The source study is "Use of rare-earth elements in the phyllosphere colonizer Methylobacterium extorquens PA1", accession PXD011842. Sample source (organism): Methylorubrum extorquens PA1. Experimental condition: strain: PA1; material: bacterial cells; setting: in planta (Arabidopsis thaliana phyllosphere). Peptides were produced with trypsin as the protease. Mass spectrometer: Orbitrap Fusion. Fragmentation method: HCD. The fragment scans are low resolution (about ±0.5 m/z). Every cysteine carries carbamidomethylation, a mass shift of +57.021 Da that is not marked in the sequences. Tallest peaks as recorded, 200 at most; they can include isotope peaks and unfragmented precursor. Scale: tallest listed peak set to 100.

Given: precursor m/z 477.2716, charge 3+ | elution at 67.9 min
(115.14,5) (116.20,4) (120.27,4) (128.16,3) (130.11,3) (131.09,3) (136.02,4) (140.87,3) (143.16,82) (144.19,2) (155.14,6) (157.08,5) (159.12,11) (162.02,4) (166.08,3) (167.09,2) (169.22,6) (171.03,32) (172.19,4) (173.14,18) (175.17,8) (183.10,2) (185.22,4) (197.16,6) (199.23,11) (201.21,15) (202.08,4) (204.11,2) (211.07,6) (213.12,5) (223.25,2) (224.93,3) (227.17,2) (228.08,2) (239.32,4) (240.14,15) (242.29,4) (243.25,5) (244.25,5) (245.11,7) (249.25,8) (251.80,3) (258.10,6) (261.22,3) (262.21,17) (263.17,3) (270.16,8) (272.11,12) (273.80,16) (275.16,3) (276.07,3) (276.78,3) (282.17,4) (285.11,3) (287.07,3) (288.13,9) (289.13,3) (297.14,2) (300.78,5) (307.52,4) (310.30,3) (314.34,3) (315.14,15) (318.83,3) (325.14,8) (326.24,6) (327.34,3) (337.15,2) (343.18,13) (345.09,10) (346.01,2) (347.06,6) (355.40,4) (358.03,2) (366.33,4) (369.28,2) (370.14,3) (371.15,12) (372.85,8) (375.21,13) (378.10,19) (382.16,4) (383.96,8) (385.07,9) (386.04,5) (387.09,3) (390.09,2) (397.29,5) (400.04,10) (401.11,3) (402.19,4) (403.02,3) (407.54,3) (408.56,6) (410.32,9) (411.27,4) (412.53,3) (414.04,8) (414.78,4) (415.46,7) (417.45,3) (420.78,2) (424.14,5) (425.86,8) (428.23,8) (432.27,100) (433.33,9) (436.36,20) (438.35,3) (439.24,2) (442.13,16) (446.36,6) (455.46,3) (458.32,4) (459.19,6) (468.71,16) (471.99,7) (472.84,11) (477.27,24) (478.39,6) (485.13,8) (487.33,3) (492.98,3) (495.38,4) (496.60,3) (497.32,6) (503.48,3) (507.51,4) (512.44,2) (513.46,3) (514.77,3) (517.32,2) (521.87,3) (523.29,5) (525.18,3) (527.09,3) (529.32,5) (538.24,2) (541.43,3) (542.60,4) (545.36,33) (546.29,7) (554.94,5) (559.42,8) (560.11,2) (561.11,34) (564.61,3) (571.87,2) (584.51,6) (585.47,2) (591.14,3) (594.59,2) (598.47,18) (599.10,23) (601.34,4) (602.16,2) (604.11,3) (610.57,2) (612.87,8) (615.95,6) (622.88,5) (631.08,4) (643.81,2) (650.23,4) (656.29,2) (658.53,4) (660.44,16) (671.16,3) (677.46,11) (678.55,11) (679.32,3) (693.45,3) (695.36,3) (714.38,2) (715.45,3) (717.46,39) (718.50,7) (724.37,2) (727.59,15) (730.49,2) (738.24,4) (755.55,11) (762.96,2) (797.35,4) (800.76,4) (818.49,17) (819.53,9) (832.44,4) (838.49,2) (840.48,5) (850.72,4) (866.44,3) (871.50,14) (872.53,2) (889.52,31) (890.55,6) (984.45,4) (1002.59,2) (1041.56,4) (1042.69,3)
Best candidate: GIVTGIATGDLGISR (99%)
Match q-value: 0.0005
Order not shown by the fragments: G1-I2, V3-T4
Peak labels: 143.16 = a2; 171.03 = b2; 175.17 = y1; 262.21 = y2; 371.15 = b4; 375.21 = y3; 428.23 = b5; 432.27 = y4; 433.33 = y4 isotope; 436.36 = y9-H2O²⁺; 541.43 = b6; 545.36 = y5; 546.29 = y5 isotope; 660.44 = y6; 717.46 = y7; 718.50 = y7 isotope; 818.49 = y8; 819.53 = y8 isotope; 871.50 = y9-H2O; 889.52 = y9; 890.55 = y9 isotope; 1002.59 = y10